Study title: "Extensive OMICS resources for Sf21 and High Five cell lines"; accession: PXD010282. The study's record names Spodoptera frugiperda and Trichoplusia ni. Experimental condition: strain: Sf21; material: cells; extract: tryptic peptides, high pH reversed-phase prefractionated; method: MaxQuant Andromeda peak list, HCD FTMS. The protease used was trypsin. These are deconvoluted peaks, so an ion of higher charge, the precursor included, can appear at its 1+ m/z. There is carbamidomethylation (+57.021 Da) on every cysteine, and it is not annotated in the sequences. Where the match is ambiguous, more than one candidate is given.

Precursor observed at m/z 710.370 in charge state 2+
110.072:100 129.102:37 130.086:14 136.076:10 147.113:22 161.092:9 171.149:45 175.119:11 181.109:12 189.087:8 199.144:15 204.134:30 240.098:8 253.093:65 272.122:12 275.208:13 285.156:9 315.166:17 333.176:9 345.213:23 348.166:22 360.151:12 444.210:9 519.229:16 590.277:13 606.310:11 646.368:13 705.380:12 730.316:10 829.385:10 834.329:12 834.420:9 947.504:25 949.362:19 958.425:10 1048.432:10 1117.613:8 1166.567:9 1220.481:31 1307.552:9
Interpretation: STNGLLEVSEDKK, almost certain, 99%
Modified residues: none
Calculated mass: 1418.7253 Da
Bonds covered: 9 of 12
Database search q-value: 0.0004
Protein: La protein homolog (LOC118273541, A0A2H1VAV5)
Protein positions: 90-102
Residues whose order the peaks leave open: S1-T2, S9-D11
Annotation: y1 = 147.113 | y2 = 275.208 | y5 = 606.310 | y6 = 705.380 | y7 = 834.420 | y8 = 947.504 | y10 = 1117.613 | b2 = 189.087 | b4 = 360.151 | y1-H2O = 129.102 | y1-NH3 = 130.086 | a2 = 161.092